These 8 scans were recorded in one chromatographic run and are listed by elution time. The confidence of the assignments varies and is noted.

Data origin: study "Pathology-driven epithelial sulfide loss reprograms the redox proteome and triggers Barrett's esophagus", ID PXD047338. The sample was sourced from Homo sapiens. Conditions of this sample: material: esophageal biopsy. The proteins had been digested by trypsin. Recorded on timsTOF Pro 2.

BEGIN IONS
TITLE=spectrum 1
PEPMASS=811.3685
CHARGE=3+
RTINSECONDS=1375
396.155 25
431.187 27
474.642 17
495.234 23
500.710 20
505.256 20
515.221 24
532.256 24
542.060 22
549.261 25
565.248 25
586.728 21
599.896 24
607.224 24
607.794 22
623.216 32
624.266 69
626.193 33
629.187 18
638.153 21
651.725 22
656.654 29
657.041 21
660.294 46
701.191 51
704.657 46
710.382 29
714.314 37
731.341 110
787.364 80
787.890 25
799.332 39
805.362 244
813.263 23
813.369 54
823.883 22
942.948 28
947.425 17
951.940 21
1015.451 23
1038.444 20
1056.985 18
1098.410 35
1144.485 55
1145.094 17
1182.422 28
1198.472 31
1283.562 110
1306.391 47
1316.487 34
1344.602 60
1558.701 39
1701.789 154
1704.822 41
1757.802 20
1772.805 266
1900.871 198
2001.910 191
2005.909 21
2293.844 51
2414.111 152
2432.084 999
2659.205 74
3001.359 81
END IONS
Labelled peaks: b5 = 431.187; b7 = 660.294; b8-NH3 = 714.314; b8 = 731.341; y14++ = 787.364; precursor-H2O+++ = 805.362; y9 = 1015.451; y20-NH3++ = 1056.985; y10 = 1144.485; y12 = 1344.602; y16 = 1701.789; y17 = 1772.805; y18 = 1900.871; y19 = 2001.910; precursor = 2432.084
Likeliest peptide: GSGTQTQAGATQTVEQDSSHQTGR (0.90)

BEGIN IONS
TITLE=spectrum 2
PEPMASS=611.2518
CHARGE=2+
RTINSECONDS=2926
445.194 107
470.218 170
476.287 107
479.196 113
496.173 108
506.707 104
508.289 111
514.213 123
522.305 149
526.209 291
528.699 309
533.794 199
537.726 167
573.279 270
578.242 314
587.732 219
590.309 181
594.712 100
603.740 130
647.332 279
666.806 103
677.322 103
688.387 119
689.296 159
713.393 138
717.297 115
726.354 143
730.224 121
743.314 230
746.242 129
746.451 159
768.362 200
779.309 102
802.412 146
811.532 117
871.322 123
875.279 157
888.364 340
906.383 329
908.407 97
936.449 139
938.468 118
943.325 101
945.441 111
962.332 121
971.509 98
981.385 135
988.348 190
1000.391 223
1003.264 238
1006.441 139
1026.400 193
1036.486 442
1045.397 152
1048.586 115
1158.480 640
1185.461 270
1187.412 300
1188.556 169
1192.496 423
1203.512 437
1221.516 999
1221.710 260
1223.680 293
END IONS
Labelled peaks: b3 = 479.196; y5-NH3 = 573.279; y5 = 590.309; y6 = 743.314; b5 = 746.242; b6 = 875.279; y7-H2O = 888.364; y7 = 906.383; b7 = 988.348
Likeliest peptide: WEYENELSK and an aluminium ion in place of three protons (+23.958 Da), position not fixed by the fragments (0.40)

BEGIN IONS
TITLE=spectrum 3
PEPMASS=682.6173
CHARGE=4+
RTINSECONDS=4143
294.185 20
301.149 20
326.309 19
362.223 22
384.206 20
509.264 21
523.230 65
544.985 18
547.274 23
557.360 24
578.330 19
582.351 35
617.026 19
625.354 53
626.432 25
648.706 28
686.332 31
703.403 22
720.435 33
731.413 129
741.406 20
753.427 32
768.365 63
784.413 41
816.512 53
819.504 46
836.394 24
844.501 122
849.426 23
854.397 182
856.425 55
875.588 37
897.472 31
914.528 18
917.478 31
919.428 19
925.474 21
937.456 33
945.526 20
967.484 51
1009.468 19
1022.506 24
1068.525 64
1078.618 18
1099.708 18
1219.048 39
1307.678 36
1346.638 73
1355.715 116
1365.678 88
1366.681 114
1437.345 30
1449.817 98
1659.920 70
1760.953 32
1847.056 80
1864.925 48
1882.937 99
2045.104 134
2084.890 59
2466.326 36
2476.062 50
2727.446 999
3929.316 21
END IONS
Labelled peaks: b16+++ = 625.354; b6 = 731.413; y7-H2O = 836.394; b7 = 844.501; y7 = 854.397; y8 = 967.484; y9 = 1068.525; b9 = 1078.618; y22++ = 1307.678; b14 = 1659.920; b15 = 1760.953; precursor = 2727.446
Likeliest peptide: LRVFQSLPHENKPLTLSNYQTNK (0.90)

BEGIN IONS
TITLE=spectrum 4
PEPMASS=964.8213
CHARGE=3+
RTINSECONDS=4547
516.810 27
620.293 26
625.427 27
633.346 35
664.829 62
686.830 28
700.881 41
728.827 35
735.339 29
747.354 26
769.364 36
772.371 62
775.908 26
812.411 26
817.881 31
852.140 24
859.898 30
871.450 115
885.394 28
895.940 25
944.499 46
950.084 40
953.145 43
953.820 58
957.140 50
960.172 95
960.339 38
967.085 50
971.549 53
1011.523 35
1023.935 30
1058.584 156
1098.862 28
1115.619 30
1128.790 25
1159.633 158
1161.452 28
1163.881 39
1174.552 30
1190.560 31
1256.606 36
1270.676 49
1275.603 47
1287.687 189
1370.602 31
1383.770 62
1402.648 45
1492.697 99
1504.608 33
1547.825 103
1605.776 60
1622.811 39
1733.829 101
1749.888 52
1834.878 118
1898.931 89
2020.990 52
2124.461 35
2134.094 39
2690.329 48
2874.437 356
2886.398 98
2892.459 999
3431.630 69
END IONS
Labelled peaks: b13-NH3++ = 664.829; y12++ = 700.881; b7 = 772.371; b8 = 871.450; y8 = 971.549; y18++ = 1011.523; y9 = 1058.584; y10 = 1159.633; b12-H2O = 1256.606; y11-NH3 = 1270.676; y11 = 1287.687; b14 = 1492.697; y13 = 1547.825; b15 = 1605.776; b16 = 1733.829; b17 = 1834.878; precursor = 2892.459
Likeliest peptide: SAELNKEVSTNTAM[+15.9949]IQTSKTEIT[-18.0106]ELR (0.10); or SAELNKEVSTNTAM[+15.9949]IQTSKT[-18.0106]EITELR (0.10); or SAELNKEVSTNTAM[+15.9949]IQTSKTEITE[-18.0106]LR (0.10); or SAELNKEVSTNTAM[+15.9949]IQTSKTE[-18.0106]ITELR (0.05)
Too few site-determining ions to place the modification firmly.

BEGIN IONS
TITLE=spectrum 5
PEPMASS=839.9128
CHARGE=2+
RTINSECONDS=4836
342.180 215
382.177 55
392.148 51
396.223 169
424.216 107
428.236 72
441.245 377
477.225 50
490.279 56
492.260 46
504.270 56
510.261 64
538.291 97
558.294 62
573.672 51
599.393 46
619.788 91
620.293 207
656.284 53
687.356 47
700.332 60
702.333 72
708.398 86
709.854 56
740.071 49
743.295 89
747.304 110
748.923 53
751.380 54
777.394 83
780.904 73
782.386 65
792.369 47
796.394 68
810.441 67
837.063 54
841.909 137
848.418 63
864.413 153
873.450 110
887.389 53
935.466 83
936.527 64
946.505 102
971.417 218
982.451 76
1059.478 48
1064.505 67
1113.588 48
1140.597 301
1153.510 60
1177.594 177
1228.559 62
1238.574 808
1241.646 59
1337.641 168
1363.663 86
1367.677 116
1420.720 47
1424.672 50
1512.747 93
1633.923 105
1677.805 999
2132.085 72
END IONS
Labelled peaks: b4 = 342.180; QVPA internal = 396.223; b5-NH3 = 424.216; b5 = 441.245; b6 = 538.291; y6-H3PO4 = 558.294; y12++ = 619.788; y6 = 656.284; b8 = 708.398; y7 = 743.295; y9-H3PO4 = 873.450; b10 = 936.527; y9 = 971.417; y12-H3PO4 = 1140.597; y12 = 1238.574; y13 = 1337.641
Likeliest peptide: GGVQVPAVDISS[+79.9663]SLGGR (0.40); or GGVQVPAVDISSS[+79.9663]LGGR (0.35); or GGVQVPAVDIS[+79.9663]SSLGGR (0.05)
Too few site-determining ions to place the modification firmly.

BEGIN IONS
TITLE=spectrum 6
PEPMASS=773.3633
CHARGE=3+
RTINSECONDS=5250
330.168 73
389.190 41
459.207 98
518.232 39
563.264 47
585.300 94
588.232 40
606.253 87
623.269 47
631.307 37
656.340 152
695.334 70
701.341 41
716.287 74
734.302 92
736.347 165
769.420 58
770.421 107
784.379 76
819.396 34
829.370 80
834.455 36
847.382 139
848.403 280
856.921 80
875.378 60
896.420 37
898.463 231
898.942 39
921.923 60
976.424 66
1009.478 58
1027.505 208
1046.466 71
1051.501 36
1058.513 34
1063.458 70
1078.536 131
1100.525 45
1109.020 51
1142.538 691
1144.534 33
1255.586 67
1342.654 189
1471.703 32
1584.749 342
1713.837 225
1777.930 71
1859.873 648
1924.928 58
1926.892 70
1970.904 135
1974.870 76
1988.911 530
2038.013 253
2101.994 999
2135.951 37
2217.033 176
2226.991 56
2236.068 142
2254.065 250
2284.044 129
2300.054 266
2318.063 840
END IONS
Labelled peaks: none made
Likeliest peptide: not identified

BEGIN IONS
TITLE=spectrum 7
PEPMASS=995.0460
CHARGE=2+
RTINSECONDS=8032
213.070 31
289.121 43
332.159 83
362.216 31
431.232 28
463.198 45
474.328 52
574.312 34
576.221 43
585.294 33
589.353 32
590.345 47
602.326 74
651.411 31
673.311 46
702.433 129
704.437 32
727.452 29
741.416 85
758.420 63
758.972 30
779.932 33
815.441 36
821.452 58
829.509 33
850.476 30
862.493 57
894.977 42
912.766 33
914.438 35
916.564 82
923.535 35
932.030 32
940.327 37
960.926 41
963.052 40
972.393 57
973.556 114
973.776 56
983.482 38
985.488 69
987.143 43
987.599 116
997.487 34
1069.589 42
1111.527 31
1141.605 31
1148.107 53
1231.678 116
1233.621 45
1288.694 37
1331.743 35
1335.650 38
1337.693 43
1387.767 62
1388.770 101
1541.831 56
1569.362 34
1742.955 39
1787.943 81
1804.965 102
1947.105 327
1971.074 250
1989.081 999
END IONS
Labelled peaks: b3 = 332.159; b4 = 431.232; y4 = 474.328; y5 = 589.353; b5 = 602.326; y6 = 702.433; b7 = 758.420; y14++ = 779.932; y8 = 916.564; precursor-CH4SO++ = 963.052; y9 = 987.599; y11 = 1231.678; y13 = 1387.767; y13 isotope = 1388.770; y14-NH3 = 1541.831; y16-NH3 = 1787.943; y16 = 1804.965; precursor = 1989.081
Likeliest peptide: AIM[+15.9949]VK[+43.0058]GVDEATIIDILTK (0.90)

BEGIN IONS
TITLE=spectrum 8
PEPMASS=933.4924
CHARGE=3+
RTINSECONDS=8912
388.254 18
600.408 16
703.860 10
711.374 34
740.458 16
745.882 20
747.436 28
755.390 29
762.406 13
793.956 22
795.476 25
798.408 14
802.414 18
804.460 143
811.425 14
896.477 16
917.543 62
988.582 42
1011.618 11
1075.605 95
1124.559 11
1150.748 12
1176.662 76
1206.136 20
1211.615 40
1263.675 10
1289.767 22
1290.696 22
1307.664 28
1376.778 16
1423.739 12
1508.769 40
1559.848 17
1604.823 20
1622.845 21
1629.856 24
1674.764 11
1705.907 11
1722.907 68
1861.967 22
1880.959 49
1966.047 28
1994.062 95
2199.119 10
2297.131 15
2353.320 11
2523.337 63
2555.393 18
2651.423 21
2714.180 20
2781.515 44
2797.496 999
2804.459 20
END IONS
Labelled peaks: y4 = 388.254; y6 = 600.408; b12++ = 711.374; b13-H2O++ = 745.882; y7 = 747.436; y16++ = 793.956; b14-H2O++ = 802.414; y8 = 804.460; b14++ = 811.425; b16-H2O++ = 896.477; y9 = 917.543; y10 = 988.582; y11-CH4SO = 1011.618; y11 = 1075.605; b9 = 1124.559; y12 = 1176.662; b10 = 1211.615; y13 = 1289.767; b24++ = 1290.696; y14 = 1376.778; b13 = 1508.769; b14-NH3 = 1604.823; b15-NH3 = 1705.907; b15 = 1722.907; b17 = 1880.959; y19-H2O = 1966.047; b18 = 1994.062; b23 = 2523.337; b25 = 2651.423; precursor = 2797.496
Likeliest peptide: KSKENNIFYSPISITSALGM[+15.9949]VLLGAK isolated at M+1 (0.90)